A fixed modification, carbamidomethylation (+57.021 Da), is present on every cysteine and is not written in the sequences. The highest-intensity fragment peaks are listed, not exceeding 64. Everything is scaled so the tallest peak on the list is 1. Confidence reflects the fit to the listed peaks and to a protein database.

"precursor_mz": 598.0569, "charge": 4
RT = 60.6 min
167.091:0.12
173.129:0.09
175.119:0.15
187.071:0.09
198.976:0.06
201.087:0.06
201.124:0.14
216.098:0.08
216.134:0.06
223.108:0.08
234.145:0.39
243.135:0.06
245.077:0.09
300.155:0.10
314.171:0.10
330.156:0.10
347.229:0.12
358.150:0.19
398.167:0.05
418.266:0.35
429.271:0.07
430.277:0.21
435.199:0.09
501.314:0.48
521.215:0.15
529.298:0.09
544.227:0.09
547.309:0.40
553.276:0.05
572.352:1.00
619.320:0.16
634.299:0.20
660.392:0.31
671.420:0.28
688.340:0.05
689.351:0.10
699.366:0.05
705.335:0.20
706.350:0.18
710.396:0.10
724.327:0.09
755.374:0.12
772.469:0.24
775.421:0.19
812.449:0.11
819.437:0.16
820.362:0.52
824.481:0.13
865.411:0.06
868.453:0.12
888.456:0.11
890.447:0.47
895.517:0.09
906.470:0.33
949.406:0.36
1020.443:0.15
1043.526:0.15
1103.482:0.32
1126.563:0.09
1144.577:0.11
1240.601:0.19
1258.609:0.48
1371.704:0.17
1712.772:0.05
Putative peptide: YRDLASLSHTNLQDDLEALSK (confidence 0.99)
PTMs: none; Molecular formula: C102H165N29O37; Explained intensity: 45%; Bond coverage: 16 of 20; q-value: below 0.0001; Species: Schistosoma mansoni; Neutral mass: 2388.198 Da
Fragment ions:
y2 +SK: 234.145
y3 +L: 347.229
y4 +A: 418.266
y5 +E: 547.309
y6 +L: 660.392
y7 +D: 775.421
y8 +D: 890.447
b3 +YRD: 435.199
b5 +LA: 619.320
b6 +S: 706.350
b7 +L: 819.437
b8 +S: 906.470
b9 +H: 1043.526
b10 +T: 1144.577
b11 +N: 1258.609
b12 +L: 1371.704
b15^2+ +QDD: 865.411
y2-H2O: 216.134
y4-NH3^2+: 201.124
y5-H2O: 529.298
b6-H2O: 688.340
b8-H2O: 888.456
b10-H2O: 1126.563
b11-H2O: 1240.601
EA internal: 201.087
TN internal: 216.098
LE internal: 243.135
DLA internal: 300.155
LEA internal: 314.171

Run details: In terms of species, the sample is from Schistosoma mansoni. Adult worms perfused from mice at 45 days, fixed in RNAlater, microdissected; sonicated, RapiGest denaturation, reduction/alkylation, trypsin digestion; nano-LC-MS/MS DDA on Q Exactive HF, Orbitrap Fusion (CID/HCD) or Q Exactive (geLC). The sample: material: esophageal fragment; time: adult, 45 days after mouse infection. Protein digestion was performed with trypsin.